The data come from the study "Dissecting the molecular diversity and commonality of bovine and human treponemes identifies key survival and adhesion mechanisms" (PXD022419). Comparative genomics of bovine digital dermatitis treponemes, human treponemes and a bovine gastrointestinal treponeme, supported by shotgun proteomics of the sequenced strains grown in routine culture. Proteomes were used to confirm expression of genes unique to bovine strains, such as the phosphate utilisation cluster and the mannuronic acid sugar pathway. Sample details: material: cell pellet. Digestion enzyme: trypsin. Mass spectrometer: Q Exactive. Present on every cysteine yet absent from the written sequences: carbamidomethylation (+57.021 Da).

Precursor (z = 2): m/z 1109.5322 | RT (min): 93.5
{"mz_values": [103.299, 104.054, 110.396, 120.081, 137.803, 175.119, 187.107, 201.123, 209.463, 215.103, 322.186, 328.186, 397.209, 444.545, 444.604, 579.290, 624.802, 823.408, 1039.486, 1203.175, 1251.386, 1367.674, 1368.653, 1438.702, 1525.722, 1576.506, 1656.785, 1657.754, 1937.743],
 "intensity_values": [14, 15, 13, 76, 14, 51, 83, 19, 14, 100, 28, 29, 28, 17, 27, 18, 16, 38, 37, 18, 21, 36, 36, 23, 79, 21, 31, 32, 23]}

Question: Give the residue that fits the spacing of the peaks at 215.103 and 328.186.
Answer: With a residue mass of 113.084, leucine or isoleucine (L/I) matches the gap of 113.083.

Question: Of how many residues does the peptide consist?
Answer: 19 residues long.

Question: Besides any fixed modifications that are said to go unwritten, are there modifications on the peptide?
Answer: The answer is no.

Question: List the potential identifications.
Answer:
- DVLSFMSASLQSEMLQEFR (confidence 99%)

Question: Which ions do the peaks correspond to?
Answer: 104.054 M immonium | 120.081 F immonium | 175.119 y_1 | 187.107 a_2 | 201.123 internal-LS | 215.103 b_2 | 322.186 y_2 | 328.186 b_3 | 397.209 b_4-18 | 579.290 y_4 | 823.408 y_6 | 1039.486 y_8 | 1367.674 y_11 | 1438.702 y_12 | 1525.722 y_13 | 1656.785 y_14